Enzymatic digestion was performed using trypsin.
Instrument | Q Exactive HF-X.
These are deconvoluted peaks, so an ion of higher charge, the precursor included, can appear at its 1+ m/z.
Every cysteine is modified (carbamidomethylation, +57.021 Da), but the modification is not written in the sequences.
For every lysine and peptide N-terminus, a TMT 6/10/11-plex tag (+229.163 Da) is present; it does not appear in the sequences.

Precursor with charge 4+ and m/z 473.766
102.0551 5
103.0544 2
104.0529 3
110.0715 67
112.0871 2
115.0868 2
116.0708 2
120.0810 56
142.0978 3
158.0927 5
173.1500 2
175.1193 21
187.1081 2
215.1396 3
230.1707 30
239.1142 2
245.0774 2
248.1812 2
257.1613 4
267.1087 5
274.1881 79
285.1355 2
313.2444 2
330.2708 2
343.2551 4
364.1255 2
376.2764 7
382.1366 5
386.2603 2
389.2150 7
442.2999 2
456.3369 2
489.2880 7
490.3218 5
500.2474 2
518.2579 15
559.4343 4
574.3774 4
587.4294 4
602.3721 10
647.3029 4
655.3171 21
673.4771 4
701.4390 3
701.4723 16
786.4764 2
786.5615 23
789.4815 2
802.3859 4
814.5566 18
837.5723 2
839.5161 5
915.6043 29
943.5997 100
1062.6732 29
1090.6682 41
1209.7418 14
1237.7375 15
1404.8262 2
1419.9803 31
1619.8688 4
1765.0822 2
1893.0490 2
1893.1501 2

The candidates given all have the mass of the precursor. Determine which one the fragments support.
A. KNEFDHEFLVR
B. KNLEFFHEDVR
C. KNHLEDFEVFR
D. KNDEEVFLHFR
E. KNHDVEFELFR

Option B, KNLEFFHEDVR.

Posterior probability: 0.99
Fragment matches:
m/z 102.0551: E immonium
m/z 110.0715: H immonium
m/z 112.0871: R-NH3 immonium
m/z 120.0810: F immonium
m/z 158.0927: y1-NH3
m/z 175.1193: y1
m/z 230.1707: whole tag
m/z 239.1142: internal HE-CO
m/z 245.0774: internal ED
m/z 257.1613: y2-NH3
m/z 267.1087: internal HE
m/z 274.1881: y2
m/z 285.1355: internal FH
m/z 364.1255: internal HED-H2O
m/z 382.1366: internal HED
m/z 389.2150: y3
m/z 500.2474: y4-H2O
m/z 518.2579: y4
m/z 559.4343: a1
m/z 587.4294: b1
m/z 655.3171: y5
m/z 673.4771: a2
m/z 701.4723: b2
m/z 786.5615: a3
m/z 802.3859: y6
m/z 814.5566: b3
m/z 915.6043: a4
m/z 943.5997: b4
m/z 1062.6732: a5
m/z 1090.6682: b5
m/z 1209.7418: a6
m/z 1237.7375: b6